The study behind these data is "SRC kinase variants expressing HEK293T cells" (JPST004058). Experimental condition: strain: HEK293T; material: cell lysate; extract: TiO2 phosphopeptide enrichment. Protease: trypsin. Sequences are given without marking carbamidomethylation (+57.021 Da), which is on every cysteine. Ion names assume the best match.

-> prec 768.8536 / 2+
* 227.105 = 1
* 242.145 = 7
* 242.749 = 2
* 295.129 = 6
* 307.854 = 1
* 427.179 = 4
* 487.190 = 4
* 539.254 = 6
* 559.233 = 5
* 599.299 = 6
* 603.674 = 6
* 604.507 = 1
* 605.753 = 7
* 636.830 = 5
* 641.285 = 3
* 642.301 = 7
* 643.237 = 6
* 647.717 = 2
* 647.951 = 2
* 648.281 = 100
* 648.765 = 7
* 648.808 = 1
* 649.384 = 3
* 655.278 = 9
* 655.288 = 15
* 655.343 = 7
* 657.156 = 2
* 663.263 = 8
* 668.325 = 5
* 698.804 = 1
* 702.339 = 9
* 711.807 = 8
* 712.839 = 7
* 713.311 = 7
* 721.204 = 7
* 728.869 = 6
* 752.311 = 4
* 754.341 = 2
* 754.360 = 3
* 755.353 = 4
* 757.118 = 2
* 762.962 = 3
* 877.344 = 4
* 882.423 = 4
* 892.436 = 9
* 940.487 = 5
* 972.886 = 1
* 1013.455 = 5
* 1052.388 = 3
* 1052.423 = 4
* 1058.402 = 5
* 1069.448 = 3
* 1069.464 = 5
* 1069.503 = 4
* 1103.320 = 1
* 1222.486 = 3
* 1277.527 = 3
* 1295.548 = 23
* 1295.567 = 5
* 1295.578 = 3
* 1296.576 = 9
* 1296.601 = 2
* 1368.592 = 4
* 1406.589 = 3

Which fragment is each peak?
487.190 is y3 +Y(+79.97)PK, 655.288 is y5 +PA, 754.360 is y6 +V, 1069.464 is y9 +EAD, 1295.548 is y11 +PE, 648.281 is y11^2, 242.145 is b2 +LQ, 668.325 is b6, 882.423 is b8 +DV, 1052.423 is y9-NH3, 1277.527 is y11-H2O, 1406.589 is y12-NH3, 427.179 is internal PEEA

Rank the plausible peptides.
LQPEEADVPAY(+79.97)PK - 0.99